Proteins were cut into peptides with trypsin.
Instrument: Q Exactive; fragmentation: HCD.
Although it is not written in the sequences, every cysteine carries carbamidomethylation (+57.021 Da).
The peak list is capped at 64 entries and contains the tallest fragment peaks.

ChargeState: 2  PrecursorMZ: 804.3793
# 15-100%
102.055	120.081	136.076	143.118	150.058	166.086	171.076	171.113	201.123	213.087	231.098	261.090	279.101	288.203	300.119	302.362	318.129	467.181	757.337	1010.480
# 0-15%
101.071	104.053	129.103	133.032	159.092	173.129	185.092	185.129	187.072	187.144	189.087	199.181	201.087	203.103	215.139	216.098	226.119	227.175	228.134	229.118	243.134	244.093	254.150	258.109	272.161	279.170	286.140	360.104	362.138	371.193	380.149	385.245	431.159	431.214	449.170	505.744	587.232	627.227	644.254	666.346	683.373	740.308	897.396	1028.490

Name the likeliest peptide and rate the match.
#1 AVDDENLGTLISTEM (very high, 99%)

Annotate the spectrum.
102.055 = imm E, 104.053 = imm M, 143.118 = a2, 150.058 = y1, 171.113 = b2, 254.150 = int LGT-18, 261.090 = y2-18, 272.161 = int LGT, 279.101 = y2, 286.140 = b3, 300.119 = int STE-18, 318.129 = int STE, 360.104 = int DDE, 362.138 = y3-18, 380.149 = y3, 385.245 = int LGTL, 431.214 = int ISTE, 449.170 = y4-18, 467.181 = y4, 627.227 = b6-17, 644.254 = b6, 740.308 = b7-17, 757.337 = b7, 897.396 = b9-18, 1010.480 = b10-18, 1028.490 = b10

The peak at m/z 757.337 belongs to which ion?
The ion observed at m/z 757.337 is b7. It represents the first 7 residues (AVDDENL), charge 1+.